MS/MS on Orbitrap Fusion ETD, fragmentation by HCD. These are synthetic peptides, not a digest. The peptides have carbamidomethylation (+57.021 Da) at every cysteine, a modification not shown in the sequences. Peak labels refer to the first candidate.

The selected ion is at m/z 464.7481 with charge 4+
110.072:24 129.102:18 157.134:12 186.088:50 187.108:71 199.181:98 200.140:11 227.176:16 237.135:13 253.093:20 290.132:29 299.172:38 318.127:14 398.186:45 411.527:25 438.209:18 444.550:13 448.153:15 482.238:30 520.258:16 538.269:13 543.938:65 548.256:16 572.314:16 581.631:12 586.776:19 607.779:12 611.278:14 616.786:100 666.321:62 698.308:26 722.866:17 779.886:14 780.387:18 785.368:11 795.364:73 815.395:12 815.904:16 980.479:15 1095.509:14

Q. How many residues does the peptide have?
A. A total of 17 residues.

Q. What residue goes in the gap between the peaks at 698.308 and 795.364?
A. The spacing comes out at 97.056. That corresponds to proline (P), residue mass 97.053.

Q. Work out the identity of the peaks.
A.
* 482.238 = y4
* 611.278 = y5
* 698.308 = y6
* 795.364 = y7
* 398.186 = y7 2+
* 980.479 = y9
* 1095.509 = y10
* 548.256 = y10 2+
* 616.786 = y11 2+
* 411.527 = y11 3+
* 666.321 = y12 2+
* 444.550 = y12 3+
* 722.866 = y13 2+
* 779.886 = y14 2+
* 520.258 = y14 3+
* 815.395 = y15 2+
* 543.938 = y15 3+
* 581.631 = y16 3+
* 227.176 = b2
* 607.779 = y11-H2O 2+
* 199.181 = a2
* 186.088 = int(AN)
* 237.135 = int(VH)
* 253.093 = int(HD)
* 299.172 = int(IAN)
* 438.209 = int(HDGK)
* 110.072 = imm H
* 780.387 = y14 2+ 13C
* 815.904 = y15 2+ 13C

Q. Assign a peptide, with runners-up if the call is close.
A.
* LIANIVHDGKPSEGSYR | 99%